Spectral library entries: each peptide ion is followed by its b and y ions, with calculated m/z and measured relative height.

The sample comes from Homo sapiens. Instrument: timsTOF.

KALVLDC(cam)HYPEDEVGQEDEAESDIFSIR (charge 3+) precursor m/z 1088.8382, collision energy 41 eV
[375.235, 0.45] [y3]; [635.388, 0.22] [y5]; [641.302, 0.35] [y11^2];
[785.864, 1.00] [b13^2]; [835.398, 0.61] [b14^2]; [863.909, 0.22] [b15^2];
[937.492, 0.39] [b8]; [966.489, 0.25] [y8]; [992.459, 0.50] [b17^2];
[1049.973, 0.34] [b18^2]; [1100.556, 0.25] [b9]; [1150.013, 0.19] [b20^2];
[1166.569, 0.36] [y10]; [1281.596, 0.37] [y11]

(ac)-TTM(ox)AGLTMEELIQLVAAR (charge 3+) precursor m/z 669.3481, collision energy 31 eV
[317.193, 0.82] [y3]; [416.262, 1.00] [y4]; [529.346, 0.56] [y5];
[657.404, 0.62] [y6]; [770.488, 0.36] [y7]; [883.572, 0.87] [y8]

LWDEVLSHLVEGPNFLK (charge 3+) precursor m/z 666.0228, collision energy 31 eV
[675.382, 0.11] [y6]; [791.435, 0.73] [y14^2]; [848.949, 0.93] [y15^2];
[903.493, 1.00] [y8]; [980.484, 0.49] [b8]; [1016.578, 0.63] [y9]

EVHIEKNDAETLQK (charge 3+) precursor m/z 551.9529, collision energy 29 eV
[240.134, 0.53] [b4^2]; [366.177, 0.81] [b3]; [479.261, 0.56] [b4];
[483.238, 0.64] [b8^2]; [489.303, 0.99] [y4]; [523.777, 0.92] [y9^2];
[583.278, 1.00] [b10^2]; [588.299, 0.82] [y10^2]; [608.304, 0.99] [b5];
[618.346, 0.16] [y5]; [633.802, 0.86] [b11^2]; [644.841, 0.60] [y11^2];
[689.383, 0.25] [y6]; [690.344, 0.84] [b12^2]; [713.370, 0.60] [y12^2];
[736.399, 0.49] [b6]; [754.373, 0.95] [b13^2]; [762.904, 0.08] [y13^2];
[804.410, 0.39] [y7]; [918.453, 0.52] [y8]; [1046.548, 0.64] [y9];
[1175.590, 0.33] [y10]

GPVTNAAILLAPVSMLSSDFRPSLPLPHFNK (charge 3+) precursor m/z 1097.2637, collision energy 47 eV
[355.198, 0.50] [b4]; [469.241, 0.48] [b5]; [540.278, 0.62] [b6];
[611.315, 0.69] [b7]; [642.336, 0.60] [y5]; [724.399, 0.62] [b8];
[837.483, 0.32] [b9]; [852.473, 0.32] [y7]; [950.567, 0.26] [b10];
[1021.604, 0.31] [b11]; [1135.094, 0.67] [y20^2]; [1170.612, 1.00] [y21^2];
[1227.154, 0.08] [y22^2]; [1283.696, 0.42] [y23^2]; [1340.238, 0.57] [y24^2];
[1375.757, 0.62] [y25^2]

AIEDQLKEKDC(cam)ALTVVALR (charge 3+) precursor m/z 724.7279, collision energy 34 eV
[359.240, 0.32] [y3]; [458.309, 0.13] [y4]; [501.792, 0.73] [y9^2];
[557.257, 0.42] [b5]; [557.377, 0.31] [y5]; [585.804, 0.54] [b10^2];
[658.425, 1.00] [y6]; [665.819, 0.36] [b11^2]; [670.341, 0.27] [b6];
[687.874, 0.34] [y12^2]; [751.922, 0.45] [y13^2]; [757.880, 0.39] [b13^2];
[771.509, 0.49] [y7]; [808.464, 0.42] [y14^2]; [842.546, 0.41] [y8];
[857.938, 0.23] [b15^2]; [872.493, 0.27] [y15^2]; [907.472, 0.55] [b16^2];
[927.478, 0.28] [b8]; [930.006, 0.40] [y16^2]; [994.528, 0.37] [y17^2];
[1002.576, 0.14] [y9]; [1055.573, 0.38] [b9]

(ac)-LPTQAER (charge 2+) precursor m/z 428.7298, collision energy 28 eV
[175.119, 0.11] [y1]; [304.162, 0.13] [y2]; [354.202, 0.59] [b3];
[375.199, 0.35] [y3]; [482.261, 0.52] [b4]; [503.257, 1.00] [y4];
[553.298, 0.68] [b5]; [682.341, 0.04] [b6]; [701.358, 0.08] [y6]

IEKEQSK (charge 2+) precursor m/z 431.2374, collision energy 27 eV
[362.203, 0.59] [y3]; [371.229, 0.72] [b3]; [491.246, 0.99] [y4];
[619.341, 0.68] [y5]; [628.330, 1.00] [b5]; [748.384, 0.50] [y6]

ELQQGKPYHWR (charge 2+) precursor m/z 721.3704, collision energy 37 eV
[243.134, 0.88] [b2]; [361.198, 0.26] [y2]; [371.193, 0.87] [b3];
[498.257, 0.58] [y3]; [499.251, 0.44] [b4]; [556.273, 1.00] [b5];
[758.373, 0.67] [y5]; [943.490, 0.59] [y7]; [944.484, 0.60] [b8];
[1071.548, 0.44] [y8]; [1081.542, 0.47] [b9]